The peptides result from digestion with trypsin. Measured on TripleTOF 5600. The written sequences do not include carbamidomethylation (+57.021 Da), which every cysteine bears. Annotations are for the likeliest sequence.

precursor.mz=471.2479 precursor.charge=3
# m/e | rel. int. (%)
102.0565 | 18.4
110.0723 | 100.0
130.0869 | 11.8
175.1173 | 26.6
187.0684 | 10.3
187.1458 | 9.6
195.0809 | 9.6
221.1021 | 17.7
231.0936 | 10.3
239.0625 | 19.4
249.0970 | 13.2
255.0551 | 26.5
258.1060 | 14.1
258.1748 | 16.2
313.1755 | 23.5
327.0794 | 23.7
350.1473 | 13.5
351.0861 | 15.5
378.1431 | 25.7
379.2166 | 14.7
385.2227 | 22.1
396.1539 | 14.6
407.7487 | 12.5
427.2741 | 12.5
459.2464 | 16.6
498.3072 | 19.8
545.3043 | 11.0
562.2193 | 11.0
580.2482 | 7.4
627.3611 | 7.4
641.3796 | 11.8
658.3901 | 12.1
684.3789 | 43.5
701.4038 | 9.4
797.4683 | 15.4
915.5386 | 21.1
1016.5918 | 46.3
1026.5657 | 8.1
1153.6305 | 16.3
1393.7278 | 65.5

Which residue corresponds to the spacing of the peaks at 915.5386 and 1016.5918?
Gap 101.0532: threonine (T), residue mass 101.0477.

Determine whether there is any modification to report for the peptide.
No modification to report.

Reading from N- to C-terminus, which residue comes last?
Arginine, R.

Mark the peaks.
imm H = 110.0723; y9 = 1016.5918; y6-NH3 = 684.3789; y1 = 175.1173; b3-H2O = 378.1431; y10(3+) = 385.2227; y8 = 915.5386; y4-NH3 = 498.3072; a1 = 102.0565; y10 = 1153.6305; y4(2+) = 258.1748; y7-NH3 = 797.4683; b3 = 396.1539; y7(2+) = 407.7487; y3-NH3 = 427.2741; a2 = 231.0936; y6 = 701.4038; y5-NH3 = 627.3611

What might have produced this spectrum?
1. EEHTTLGEALRR (confidence 99%)